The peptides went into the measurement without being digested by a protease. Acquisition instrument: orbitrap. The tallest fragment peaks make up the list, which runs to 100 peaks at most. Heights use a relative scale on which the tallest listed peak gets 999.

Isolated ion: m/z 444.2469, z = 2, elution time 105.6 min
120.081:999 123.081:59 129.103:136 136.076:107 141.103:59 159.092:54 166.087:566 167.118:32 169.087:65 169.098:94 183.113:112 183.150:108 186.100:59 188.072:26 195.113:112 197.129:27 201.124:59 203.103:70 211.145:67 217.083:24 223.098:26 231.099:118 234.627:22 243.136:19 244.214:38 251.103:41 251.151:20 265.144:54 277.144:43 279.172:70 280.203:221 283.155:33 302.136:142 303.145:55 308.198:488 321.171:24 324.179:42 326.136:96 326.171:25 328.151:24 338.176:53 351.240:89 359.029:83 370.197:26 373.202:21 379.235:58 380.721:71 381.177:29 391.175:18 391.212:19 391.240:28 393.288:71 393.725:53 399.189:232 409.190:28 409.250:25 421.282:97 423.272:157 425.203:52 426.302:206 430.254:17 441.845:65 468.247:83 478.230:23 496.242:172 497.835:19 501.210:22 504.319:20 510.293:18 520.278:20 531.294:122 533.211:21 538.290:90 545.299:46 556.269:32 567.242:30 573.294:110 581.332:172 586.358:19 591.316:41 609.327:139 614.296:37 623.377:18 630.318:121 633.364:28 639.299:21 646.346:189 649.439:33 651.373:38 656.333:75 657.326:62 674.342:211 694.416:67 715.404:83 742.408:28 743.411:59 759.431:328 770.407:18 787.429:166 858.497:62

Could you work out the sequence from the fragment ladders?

With a charge of 2+, the precursor at m/z 444.2469 amounts to 886.479 Da as a neutral molecule.

We read the y series from the C-terminus, starting from water plus a proton (19.018):
y1 166.087: +147.069 = F
y2 279.172: +113.085 = L/I
y? 586.358: +307.186 = a gap, left open
Taking the last y ion from MH+ leaves 301.13 = a gap, left open

From the N-terminus, the b series, with one proton (1.007) as its origin:
b2 231.099: +230.092 = a gap that could be E + T, or M + V
b3 302.136: +71.037 = A
b4 399.189: +97.053 = P
b5 496.242: +97.053 = P
b6 609.327: +113.085 = L/I
Beyond the last b ion, up to the whole peptide (MH+, less water): 260.15 = a gap that could be F + L/I

Partial sequence: [230.092]APPLLF. Read L as L or I.

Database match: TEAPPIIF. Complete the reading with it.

230.092 = TE (calculated 230.090)
Peptide mass: 886.480 Da (calculated).

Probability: 99%
What each peak is:
m/z 120.081: imm. F
m/z 166.087: y1
m/z 203.103: a2
m/z 231.099: b2
m/z 279.172: y2
m/z 302.136: b3
m/z 308.198: internal PPI
m/z 379.235: internal APPI
m/z 381.177: b4-H2O
m/z 399.189: b4
m/z 421.282: internal PPII
m/z 468.247: a5
m/z 478.230: b5-H2O
m/z 496.242: b5
m/z 581.332: a6
m/z 586.358: y5
m/z 591.316: b6-H2O
m/z 609.327: b6